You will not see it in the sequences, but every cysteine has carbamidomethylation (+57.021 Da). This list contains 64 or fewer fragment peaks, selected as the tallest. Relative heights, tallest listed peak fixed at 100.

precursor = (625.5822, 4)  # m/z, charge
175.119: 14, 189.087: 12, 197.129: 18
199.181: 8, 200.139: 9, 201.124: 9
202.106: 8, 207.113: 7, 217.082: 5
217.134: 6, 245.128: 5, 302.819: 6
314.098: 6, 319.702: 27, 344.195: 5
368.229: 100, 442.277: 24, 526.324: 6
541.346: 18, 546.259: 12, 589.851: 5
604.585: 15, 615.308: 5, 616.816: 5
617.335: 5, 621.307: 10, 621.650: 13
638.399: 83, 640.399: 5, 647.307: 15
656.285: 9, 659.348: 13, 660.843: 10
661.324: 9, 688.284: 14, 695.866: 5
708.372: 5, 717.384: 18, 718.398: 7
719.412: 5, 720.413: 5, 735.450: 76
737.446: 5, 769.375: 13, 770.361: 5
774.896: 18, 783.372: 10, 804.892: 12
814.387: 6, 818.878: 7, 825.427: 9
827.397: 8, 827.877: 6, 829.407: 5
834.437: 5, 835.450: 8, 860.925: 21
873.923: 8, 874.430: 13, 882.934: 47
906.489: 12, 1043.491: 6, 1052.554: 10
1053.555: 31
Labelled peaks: 175.119 is y1 +R; 442.277 is y4 +GPL; 541.346 is y5 +V; 638.399 is y6 +P; 319.702 is y6(2+); 735.450 is y7 +P; 368.229 is y7(2+); 589.851 is y11(2+); 217.082 is b2 +DT; 783.372 is b14(2+); 818.878 is b15(2+) +A; 882.934 is b16(2+) +K; 621.307 is b17(3+) +P; 873.923 is b16-H2O(2+); 874.430 is b16-NH3(2+); 189.087 is a2; 197.129 is internal-PV; 200.139 is internal-AK; 217.134 is internal-PF-CO; 245.128 is internal-PF
Candidate peptides:
1) DTDIAVHTFLGIPFAKPPVGPLR and a calcium ion in place of two protons (+37.947 Da), position not fixed by the fragments	40%
Measured neutral mass: 2498.300 Da

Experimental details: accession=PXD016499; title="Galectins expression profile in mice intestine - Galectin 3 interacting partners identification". The biological material was derived from Mus musculus. Sample conditions: strain: C57BL/6; material: jejunum enterocytes. For digestion, trypsin was used. Fragmentation was carried out by HCD.